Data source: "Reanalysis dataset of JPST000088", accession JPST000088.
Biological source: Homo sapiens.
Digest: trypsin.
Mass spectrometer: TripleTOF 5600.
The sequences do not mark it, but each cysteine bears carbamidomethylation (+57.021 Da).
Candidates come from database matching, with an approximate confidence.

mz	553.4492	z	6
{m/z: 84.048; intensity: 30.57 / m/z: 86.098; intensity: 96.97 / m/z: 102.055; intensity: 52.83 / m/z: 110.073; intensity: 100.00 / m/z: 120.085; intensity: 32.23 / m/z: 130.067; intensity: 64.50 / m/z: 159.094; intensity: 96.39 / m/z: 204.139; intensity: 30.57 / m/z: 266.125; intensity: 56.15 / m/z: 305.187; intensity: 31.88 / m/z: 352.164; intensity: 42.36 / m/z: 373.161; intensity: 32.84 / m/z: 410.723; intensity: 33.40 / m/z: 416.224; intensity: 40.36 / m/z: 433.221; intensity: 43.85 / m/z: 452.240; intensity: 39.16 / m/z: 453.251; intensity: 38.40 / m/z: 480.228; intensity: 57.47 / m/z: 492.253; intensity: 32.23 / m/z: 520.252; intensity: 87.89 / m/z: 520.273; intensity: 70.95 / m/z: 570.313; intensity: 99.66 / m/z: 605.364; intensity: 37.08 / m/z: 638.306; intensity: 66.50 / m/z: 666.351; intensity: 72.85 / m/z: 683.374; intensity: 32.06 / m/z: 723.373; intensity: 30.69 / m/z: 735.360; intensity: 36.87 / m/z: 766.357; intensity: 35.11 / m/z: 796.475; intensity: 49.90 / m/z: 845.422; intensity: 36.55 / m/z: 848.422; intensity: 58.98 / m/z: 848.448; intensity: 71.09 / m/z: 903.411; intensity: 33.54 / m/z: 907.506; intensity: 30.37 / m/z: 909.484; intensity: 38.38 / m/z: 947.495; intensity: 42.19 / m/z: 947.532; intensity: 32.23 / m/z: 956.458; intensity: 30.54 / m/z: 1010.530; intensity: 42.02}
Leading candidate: VDHQTGPIVWGEPGTNGQHAFYQLIHQGTK, probability 90%
Modified residues: none | Molecular formula: C149H219N43O44 | Monoisotopic mass: 3314.6221 Da | Precursor error: +8.9 ppm | Intensity explained: 52% | Backbone bonds with an ion: 11 of 29 | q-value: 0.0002 | Organism: Homo sapiens | Precursor neutral mass: 3314.652 Da | Residues the ladder does not order: V1-H3, T5-G6, W10-E12, P13-Q23, H26-Q27, G28-K30
Peak labels: 305.187 -> y3 | 570.313 -> y5 | 683.374 -> y6 | 796.475 -> y7 | 666.351 -> y18(3+) | 352.164 -> b3 | 480.228 -> b4 | 638.306 -> b6 | 735.360 -> b7 | 848.422 -> b8 | 947.495 -> b9 | 416.224 -> y4-NH3 | 907.506 -> y8-NH3 | 86.098 -> Imm-L/I | 102.055 -> Imm-E | 110.073 -> Imm-H | 120.085 -> Imm-F | 159.094 -> Imm-W